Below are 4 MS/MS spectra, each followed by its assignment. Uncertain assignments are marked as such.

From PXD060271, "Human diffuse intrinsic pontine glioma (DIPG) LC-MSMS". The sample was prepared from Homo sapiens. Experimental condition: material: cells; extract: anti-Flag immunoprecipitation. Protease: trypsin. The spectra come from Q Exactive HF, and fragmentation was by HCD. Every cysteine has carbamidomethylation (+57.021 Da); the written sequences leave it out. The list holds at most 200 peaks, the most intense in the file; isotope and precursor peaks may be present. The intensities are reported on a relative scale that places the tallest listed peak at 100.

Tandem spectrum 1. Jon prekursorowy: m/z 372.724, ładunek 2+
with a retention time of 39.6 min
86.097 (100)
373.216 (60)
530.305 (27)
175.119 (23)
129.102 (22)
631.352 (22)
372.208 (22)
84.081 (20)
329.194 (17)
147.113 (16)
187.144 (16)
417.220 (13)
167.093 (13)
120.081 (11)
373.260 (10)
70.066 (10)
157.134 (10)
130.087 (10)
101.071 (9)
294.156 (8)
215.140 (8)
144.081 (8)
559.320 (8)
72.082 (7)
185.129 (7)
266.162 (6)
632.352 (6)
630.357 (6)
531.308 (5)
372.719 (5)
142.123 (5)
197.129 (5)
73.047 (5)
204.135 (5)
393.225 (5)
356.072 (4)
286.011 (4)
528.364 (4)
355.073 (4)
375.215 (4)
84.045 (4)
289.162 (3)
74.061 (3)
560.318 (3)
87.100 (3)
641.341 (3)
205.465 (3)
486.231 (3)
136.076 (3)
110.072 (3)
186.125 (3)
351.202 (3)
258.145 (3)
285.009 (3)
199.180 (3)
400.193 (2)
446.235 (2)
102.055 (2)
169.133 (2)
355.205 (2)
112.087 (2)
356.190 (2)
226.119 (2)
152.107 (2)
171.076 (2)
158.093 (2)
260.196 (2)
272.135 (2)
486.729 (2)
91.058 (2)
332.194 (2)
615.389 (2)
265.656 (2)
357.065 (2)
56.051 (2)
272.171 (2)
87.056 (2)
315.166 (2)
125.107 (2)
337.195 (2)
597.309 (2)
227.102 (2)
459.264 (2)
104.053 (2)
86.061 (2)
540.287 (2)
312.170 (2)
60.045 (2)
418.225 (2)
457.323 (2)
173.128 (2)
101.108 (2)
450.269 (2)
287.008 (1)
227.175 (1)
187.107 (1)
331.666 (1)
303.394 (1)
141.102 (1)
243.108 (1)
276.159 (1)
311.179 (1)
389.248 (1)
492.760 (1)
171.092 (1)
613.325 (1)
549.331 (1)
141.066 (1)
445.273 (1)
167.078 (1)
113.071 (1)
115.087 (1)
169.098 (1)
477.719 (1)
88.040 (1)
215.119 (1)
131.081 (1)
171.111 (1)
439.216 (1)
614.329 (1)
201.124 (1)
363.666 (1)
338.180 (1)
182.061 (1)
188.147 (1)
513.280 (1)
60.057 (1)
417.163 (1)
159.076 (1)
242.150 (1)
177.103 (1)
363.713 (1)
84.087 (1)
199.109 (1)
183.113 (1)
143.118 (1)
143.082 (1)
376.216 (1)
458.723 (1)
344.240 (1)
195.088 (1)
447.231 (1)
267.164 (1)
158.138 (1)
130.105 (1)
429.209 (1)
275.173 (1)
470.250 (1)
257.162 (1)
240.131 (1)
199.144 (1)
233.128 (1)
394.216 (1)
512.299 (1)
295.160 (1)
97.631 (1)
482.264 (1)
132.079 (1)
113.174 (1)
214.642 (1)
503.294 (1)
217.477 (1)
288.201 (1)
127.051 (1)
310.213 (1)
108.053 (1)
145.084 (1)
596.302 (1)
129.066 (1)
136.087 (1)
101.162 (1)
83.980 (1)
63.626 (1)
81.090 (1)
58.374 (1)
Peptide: unassigned

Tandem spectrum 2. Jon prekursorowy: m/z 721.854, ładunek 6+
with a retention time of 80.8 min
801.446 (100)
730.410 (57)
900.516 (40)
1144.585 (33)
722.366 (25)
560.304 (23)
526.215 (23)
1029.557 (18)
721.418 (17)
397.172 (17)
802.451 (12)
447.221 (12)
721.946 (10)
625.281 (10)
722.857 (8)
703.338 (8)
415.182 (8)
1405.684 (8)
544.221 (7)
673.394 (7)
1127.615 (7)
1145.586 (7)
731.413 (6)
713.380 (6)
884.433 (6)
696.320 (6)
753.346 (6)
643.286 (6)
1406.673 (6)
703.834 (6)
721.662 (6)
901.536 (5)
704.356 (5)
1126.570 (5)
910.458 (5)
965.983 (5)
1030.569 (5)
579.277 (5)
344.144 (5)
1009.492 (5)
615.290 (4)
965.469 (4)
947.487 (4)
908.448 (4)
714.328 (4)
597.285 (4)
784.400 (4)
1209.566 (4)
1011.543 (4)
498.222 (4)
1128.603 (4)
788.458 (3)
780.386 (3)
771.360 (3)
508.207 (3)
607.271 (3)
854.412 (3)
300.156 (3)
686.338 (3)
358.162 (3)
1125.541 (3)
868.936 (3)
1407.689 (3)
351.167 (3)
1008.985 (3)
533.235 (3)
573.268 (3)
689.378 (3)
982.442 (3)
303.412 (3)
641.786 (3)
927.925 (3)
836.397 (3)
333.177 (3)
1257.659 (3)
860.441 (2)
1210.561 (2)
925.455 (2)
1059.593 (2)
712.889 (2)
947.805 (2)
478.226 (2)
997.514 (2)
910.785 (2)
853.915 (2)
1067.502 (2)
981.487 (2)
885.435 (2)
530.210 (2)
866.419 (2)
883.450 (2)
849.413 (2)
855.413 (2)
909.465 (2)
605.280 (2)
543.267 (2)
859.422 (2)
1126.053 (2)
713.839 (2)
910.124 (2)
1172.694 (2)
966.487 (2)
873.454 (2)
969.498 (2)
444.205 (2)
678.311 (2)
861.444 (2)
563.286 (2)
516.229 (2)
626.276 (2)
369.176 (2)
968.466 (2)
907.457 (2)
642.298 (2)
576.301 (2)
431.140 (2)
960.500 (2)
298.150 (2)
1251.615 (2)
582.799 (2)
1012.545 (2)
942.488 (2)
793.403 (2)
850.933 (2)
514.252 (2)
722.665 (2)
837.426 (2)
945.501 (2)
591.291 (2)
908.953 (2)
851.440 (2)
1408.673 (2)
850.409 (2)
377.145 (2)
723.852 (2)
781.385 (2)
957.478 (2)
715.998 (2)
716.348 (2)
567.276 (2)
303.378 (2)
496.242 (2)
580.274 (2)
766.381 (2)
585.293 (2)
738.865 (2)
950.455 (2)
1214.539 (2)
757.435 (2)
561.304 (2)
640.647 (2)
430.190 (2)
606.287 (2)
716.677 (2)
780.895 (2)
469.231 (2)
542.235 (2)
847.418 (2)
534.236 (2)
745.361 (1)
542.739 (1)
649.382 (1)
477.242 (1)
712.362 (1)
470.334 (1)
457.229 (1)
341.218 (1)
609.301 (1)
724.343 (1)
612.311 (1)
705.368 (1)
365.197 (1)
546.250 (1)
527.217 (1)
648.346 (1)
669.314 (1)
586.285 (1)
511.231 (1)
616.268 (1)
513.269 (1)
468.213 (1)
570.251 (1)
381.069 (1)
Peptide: no peptide assigned

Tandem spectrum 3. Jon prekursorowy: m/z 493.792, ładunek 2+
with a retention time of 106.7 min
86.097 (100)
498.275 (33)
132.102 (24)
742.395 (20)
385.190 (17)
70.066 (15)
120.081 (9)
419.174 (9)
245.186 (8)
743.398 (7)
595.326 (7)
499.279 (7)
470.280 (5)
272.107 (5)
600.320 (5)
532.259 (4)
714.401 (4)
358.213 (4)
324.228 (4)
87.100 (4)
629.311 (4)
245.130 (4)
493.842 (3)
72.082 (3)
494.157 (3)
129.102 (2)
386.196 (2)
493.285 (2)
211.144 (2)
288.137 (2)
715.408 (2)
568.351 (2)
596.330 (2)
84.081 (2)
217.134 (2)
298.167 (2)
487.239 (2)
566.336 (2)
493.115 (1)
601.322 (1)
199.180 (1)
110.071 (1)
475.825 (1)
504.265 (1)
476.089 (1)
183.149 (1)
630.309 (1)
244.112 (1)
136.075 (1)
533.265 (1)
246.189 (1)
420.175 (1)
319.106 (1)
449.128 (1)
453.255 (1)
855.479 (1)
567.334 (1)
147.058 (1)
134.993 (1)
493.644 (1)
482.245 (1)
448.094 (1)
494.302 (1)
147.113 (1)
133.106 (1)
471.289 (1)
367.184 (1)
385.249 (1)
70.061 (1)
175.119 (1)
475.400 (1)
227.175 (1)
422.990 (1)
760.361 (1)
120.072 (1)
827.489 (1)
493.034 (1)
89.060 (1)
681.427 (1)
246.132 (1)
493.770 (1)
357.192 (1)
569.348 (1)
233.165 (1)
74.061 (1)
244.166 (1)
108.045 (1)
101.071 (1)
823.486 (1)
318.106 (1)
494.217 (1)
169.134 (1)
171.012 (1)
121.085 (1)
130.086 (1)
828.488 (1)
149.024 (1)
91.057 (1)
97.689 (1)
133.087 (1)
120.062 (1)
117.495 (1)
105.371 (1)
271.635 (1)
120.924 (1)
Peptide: unidentified

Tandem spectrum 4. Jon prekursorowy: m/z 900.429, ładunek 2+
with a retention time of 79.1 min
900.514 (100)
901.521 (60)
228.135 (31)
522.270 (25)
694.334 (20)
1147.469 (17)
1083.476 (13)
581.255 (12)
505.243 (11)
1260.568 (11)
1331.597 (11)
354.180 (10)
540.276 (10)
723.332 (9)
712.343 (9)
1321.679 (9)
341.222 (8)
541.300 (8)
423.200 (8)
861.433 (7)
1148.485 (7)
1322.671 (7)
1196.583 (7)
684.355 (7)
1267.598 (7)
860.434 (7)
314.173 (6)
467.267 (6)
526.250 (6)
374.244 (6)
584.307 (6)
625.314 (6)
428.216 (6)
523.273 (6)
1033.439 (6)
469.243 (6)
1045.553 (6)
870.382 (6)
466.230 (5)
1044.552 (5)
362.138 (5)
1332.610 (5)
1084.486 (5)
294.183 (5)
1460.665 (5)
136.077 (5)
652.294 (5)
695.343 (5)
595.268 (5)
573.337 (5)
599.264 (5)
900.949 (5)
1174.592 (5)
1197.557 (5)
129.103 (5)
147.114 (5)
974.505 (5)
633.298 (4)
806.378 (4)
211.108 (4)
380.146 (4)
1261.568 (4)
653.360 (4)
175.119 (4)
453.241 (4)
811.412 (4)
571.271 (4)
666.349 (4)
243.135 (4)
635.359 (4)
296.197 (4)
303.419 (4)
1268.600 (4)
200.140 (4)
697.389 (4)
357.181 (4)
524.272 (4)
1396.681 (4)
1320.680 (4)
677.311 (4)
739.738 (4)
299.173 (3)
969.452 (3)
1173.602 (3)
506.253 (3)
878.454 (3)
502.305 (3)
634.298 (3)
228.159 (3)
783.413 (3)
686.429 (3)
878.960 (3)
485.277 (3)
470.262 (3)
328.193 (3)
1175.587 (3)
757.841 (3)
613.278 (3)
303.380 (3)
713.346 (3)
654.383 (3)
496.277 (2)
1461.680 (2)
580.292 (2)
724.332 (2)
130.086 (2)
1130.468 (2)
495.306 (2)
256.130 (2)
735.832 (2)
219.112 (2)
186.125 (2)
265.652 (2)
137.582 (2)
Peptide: not identified